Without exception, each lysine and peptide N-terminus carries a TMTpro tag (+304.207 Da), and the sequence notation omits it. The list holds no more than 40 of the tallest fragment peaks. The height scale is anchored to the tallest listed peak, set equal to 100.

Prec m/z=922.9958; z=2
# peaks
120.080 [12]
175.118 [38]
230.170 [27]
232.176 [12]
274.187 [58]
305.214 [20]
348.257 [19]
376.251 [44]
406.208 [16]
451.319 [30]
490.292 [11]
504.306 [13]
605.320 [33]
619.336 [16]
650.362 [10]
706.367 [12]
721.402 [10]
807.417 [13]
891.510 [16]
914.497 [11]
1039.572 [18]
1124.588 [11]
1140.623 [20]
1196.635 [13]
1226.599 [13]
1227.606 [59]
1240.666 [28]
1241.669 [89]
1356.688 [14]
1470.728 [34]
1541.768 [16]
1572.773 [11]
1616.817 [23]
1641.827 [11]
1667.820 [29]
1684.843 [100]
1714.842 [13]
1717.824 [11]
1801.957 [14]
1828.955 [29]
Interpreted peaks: b1+ (376.251) | y1+ (175.118) | b3+ (605.320) | y12+ (1240.666) | intact tag (305.214) | a1+ (348.257) | y9+ (891.510) | y3-NH3+ (406.208) | b5+ (807.417) | imm. F (120.080) | b4+ (706.367) | b8+ (1124.588) | b2+ (490.292) | y6+ (650.362) | y7+ (721.402)
Proposed sequence: ANDTTFGLAAGVFTR
Match probability: 0.99
Close rivals: n/a
Mass error: +0.9 ppm | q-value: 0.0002 | Protein: 4-trimethylaminobutyraldehyde dehydrogenase (Aldh9a1, Q9JLJ2) | Location: 412-426 | Neutral mass: 1843.977 Da | Order not shown by the fragments: G7-L8, A10-T14

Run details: This one is from Mus musculus. Sample details: strain: C57BL/6J; genotype: wild type; mixed in run: ages 6, 15, 24 and 30 months. For digestion, trypsin was used. Acquisition was done on Orbitrap Fusion Lumos.